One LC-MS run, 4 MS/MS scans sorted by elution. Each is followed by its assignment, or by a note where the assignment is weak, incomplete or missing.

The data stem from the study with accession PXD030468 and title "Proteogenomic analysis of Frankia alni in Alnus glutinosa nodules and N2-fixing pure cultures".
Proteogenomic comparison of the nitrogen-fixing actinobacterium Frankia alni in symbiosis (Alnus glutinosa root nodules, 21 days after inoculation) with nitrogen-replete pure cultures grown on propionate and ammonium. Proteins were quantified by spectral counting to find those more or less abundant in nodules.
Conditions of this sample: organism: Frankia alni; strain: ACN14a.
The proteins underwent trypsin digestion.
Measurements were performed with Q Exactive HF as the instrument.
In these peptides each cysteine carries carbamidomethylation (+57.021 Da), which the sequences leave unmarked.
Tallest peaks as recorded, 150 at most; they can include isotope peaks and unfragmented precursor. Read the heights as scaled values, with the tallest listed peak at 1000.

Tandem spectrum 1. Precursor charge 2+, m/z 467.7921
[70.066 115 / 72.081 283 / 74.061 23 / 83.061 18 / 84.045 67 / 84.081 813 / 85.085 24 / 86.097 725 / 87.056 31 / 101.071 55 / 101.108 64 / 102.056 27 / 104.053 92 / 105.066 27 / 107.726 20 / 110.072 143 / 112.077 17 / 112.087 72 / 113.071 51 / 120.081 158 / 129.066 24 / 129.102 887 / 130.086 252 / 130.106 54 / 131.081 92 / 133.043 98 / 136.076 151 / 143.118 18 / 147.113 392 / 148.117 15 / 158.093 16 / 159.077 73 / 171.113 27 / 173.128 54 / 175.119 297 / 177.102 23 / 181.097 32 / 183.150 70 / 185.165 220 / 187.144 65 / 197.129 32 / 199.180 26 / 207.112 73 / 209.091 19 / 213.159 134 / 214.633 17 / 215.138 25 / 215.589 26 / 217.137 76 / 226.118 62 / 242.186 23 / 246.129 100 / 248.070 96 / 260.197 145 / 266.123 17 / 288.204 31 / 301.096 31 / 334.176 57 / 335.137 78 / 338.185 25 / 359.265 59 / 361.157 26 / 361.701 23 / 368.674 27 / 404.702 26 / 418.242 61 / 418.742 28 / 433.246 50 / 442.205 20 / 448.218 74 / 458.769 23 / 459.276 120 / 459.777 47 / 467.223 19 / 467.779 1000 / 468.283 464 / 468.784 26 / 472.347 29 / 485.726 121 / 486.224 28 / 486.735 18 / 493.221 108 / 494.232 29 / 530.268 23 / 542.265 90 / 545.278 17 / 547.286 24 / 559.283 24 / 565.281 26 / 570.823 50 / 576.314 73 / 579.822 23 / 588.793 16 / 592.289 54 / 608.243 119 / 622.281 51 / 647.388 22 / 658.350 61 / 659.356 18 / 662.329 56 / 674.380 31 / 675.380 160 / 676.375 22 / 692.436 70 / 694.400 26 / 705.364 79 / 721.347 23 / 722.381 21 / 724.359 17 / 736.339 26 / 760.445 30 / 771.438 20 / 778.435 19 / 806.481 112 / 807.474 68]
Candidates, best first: {"KNGYIVIK": "85%", "something unlisted": "15%"}
Peak identities: y_1 (147.11), y_2 (260.20), y_3 (359.27), y_4 (472.35), y_6 (692.44), y_7 (806.48), b_5 (576.31), b_6 (675.38), y_1-18 (129.10), y_1-17 (130.09), y_2-18 (242.19), b_2-17 (226.12), b_5-17 (559.28), b_6-17 (658.35), b_7-17 (771.44), a_1 (101.11), a_6 (647.39), parent-17^2 (459.28), GYI internal (334.18), NGY internal (335.14), GYIV internal (433.25), NGYI internal (448.22), imm V (72.08), imm K-17 (84.08), imm L/I (86.10), imm N (87.06), imm Y (136.08), imm K-17 M+1 (85.09), y_1-18 M+1 (130.11), y_1 M+1 (148.12), parent-17^2 M+1 (459.78), b_6-17 M+1 (659.36)

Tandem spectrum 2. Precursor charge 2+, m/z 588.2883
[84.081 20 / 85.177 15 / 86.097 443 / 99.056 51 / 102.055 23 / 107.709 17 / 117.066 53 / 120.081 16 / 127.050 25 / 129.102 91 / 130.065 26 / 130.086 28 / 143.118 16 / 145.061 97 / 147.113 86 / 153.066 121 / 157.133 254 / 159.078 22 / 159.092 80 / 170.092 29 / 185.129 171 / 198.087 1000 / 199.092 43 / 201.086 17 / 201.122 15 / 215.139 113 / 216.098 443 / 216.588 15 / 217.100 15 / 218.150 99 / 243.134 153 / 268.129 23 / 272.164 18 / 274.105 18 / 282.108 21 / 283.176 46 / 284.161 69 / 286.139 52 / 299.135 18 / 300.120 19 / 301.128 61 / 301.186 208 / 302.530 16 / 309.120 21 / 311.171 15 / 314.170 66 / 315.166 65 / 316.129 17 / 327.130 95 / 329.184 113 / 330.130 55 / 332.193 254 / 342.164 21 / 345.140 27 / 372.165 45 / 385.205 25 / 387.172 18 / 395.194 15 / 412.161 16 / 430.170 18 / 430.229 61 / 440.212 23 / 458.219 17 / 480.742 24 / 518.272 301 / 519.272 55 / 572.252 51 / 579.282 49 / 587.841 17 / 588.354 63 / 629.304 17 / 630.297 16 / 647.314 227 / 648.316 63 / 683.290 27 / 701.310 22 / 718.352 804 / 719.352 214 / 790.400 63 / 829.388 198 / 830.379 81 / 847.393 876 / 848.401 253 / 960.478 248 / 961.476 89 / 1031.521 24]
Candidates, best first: no reliable match

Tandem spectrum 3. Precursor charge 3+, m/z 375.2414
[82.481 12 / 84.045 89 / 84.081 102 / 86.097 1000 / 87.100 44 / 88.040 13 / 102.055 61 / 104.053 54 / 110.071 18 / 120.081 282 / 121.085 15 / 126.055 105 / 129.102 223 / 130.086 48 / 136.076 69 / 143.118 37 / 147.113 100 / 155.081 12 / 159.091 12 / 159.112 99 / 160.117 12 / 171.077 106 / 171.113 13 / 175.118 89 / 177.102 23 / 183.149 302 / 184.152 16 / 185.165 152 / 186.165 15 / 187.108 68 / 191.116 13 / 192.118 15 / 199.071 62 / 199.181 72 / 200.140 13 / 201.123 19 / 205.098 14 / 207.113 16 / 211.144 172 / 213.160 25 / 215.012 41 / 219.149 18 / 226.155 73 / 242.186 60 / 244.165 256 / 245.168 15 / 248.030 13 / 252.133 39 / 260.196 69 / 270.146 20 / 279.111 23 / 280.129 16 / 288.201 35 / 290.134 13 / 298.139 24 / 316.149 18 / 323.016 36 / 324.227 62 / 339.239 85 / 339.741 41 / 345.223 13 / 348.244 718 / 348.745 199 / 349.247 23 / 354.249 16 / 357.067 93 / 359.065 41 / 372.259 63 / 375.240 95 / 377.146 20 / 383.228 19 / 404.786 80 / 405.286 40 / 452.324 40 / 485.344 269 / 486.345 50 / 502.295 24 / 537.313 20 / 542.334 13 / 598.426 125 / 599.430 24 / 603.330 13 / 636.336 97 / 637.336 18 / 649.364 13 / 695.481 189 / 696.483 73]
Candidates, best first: {"ESVIPILKPK": "99%"}
Peak identities: y_1 (147.11), y_2 (244.17), y_3 (372.26), y_4 (485.34), y_5 (598.43), y_6 (695.48), y_6^2 (348.24), y_7^2 (404.79), b_3 (316.15), y_1-18 (129.10), y_1-17 (130.09), y_2-18 (226.16), y_3-18 (354.25), b_2-18 (199.07), b_3-18 (298.14), a_1 (102.06), parent^3 (375.24), SV-28 internal (159.11), IP-28 internal (183.15), VI-28 internal (185.17), SV internal (187.11), IP internal (211.14), VI internal (213.16), LK internal (242.19), IPI internal (324.23), LKP internal (339.24), PILK internal (452.32), imm E-18 (84.05), imm K-17 (84.08), imm L/I (86.10), imm L/I M+1 (87.10), SV-28 internal M+1 (160.12), IP-28 internal M+1 (184.15), y_2 M+1 (245.17), y_6^2 M+1 (348.75), y_6^2 M+2 (349.25), y_7^2 M+1 (405.29), y_4 M+1 (486.35), y_5 M+1 (599.43), y_6 M+1 (696.48)

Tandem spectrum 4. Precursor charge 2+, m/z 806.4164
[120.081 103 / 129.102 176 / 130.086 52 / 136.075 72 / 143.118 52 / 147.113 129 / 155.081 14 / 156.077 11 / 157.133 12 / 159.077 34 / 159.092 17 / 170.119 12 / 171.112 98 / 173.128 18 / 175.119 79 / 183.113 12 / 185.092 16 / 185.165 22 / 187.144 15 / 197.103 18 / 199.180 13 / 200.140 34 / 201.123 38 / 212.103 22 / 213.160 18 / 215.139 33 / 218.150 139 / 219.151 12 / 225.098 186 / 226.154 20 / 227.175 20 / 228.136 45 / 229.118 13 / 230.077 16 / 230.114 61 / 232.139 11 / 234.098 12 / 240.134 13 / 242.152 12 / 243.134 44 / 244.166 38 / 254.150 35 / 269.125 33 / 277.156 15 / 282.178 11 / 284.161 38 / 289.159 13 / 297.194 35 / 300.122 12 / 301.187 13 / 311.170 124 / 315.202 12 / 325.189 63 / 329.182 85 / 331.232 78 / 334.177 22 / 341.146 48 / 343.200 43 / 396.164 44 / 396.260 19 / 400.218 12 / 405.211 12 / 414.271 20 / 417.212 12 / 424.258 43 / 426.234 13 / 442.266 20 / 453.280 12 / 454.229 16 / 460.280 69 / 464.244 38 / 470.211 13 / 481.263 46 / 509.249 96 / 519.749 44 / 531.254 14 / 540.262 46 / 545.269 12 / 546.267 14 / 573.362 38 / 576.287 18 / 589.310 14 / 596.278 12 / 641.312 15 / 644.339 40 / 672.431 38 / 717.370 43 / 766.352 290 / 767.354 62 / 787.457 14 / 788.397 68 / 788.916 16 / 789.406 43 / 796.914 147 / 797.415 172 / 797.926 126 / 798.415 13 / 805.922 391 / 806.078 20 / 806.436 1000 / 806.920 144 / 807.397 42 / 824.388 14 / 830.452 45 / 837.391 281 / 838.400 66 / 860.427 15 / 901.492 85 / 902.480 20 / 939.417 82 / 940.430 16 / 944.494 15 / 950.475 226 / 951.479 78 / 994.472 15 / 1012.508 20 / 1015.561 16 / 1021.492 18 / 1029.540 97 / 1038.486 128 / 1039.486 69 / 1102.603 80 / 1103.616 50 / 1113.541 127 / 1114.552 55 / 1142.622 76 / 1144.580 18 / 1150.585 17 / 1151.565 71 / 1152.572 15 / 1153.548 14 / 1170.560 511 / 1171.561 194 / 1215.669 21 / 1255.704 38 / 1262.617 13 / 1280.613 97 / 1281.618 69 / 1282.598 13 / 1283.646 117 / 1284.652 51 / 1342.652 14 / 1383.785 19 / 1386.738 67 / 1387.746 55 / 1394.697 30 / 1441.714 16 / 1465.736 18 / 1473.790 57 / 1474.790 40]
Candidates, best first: {"VAGTIGYLAPEYAMR": "99%"}
Peak identities: y_1 (175.12), y_4 (540.26), y_6 (766.35), y_7 (837.39), y_8 (950.48), y_9 (1113.54), y_10 (1170.56), y_11 (1283.65), y_13 (1441.71), b_2 (171.11), b_3 (228.14), b_4 (329.18), b_5 (442.27), b_4-18 (311.17), b_5-18 (424.26), b_7-18 (644.34), a_2 (143.12), a_3 (200.14), a_4 (301.19), a_5 (414.27), parent-18^2 (797.42), GT internal (159.08), TI-28 internal (187.14), AGT-18 internal (212.10), TI internal (215.14), AGT internal (230.11), YL internal (277.16), IGY internal (334.18), AGTI internal (343.20), GYLA internal (405.21), imm Y (136.08), y_6 M+1 (767.35), y_7 M+1 (838.40), y_8 M+1 (951.48), y_9 M+1 (1114.55), y_10 M+1 (1171.56), y_11 M+1 (1284.65)